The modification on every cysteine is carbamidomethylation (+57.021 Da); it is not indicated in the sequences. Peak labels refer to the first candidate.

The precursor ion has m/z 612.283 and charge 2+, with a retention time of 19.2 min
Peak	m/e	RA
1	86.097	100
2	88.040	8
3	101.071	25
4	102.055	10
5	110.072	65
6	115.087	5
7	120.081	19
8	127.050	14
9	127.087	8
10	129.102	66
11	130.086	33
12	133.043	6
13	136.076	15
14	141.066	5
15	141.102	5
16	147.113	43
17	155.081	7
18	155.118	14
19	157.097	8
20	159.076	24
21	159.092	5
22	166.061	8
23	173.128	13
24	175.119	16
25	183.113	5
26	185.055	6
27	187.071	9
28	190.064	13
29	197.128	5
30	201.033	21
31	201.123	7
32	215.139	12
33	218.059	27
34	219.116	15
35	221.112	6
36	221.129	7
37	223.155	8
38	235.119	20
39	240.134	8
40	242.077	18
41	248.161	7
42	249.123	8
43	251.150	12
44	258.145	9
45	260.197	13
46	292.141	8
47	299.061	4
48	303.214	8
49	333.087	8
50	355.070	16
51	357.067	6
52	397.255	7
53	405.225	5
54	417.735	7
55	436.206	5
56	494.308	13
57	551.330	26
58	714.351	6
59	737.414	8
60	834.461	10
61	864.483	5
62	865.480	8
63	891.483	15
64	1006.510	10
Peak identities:
* 147.11 = y1 +K
* 260.20 = y2 +L
* 397.26 = y3 +H
* 494.31 = y4 +P
* 551.33 = y5 +G
* 737.41 = y6 +W
* 834.46 = y7 +P
* 417.74 = y7^2
* 891.48 = y8 +G
* 1006.51 = y9 +D
* 218.06 = b2 +GC
* 333.09 = b3 +D
* 129.10 = y1-H2O
* 130.09 = y1-NH3
* 190.06 = a2
* 127.09 = internal-GP-CO
* 155.08 = internal-GP
* 223.16 = internal-HL-CO
* 235.12 = internal-PH
* 251.15 = internal-HL
* 292.14 = internal-GPH
* 405.23 = internal-GPHL
* 86.10 = L/I immonium
* 88.04 = D immonium
* 110.07 = H immonium
* 133.04 = C(cam) immonium
* 159.09 = W immonium
Possible sequences:
1. GCDGPWGPHLK: high, 99%
Chemical formula: C54H78N16O15S; Calculated mass: 1222.5553 Da; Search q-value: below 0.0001; Source protein: Succinate dehydrogenase flavoprotein subunit (sdhA, B6EHV2); Protein's organism: Aliivibrio salmonicida; Residues whose order the peaks leave open: G1-C2

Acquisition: This one is from Aliivibrio salmonicida LFI1238. Sample details: strain: LFI1238; medium: minimal medium with 1% beta-chitin as sole carbon source; time: mid-exponential phase. Digestion enzyme: trypsin. Instrument: Q Exactive (fragmentation by HCD).